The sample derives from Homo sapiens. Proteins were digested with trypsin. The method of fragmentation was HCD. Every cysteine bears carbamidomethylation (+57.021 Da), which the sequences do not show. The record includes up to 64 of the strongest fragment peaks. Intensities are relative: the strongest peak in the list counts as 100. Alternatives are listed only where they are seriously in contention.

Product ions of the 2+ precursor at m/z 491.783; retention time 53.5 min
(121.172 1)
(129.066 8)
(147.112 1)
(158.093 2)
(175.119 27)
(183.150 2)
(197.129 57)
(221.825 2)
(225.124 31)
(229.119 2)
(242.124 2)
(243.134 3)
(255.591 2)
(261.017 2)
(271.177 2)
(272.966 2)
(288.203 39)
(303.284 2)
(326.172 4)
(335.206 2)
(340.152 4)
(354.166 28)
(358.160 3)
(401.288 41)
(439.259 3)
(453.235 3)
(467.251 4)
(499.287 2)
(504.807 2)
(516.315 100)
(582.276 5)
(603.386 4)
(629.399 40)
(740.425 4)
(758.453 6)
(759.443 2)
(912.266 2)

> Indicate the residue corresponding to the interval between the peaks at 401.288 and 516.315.
Gap: 115.027 | Match: aspartate (D) | Residue mass: 115.027

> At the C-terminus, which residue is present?
That is arginine (R).

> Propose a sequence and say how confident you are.
(-17.03)-QIELDLLR [high, 99%]

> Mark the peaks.
y4: 516.315
a2: 197.129
y3: 401.288
y5: 629.399
y2: 288.203
b2: 225.124
b3: 354.166
y1: 175.119
b5: 582.276
y6-H2O: 740.425
int. ELD-H2O: 340.152
b4: 467.251
a3: 326.172
int. ELD: 358.160
int. IE: 243.134
a4: 439.259
int. LD: 229.119
y4-NH3: 499.287
y2-NH3: 271.177
y1-NH3: 158.093

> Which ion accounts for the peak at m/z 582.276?
Identity of m/z 582.276: b5 - the first 5 residues (QIELD), charge 1+.

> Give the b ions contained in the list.
b2, b3, b4 and b5.

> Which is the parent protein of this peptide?
TBC1 domain family member 2B (TBC1D2B, Q9UPU7), residues 709 to 716.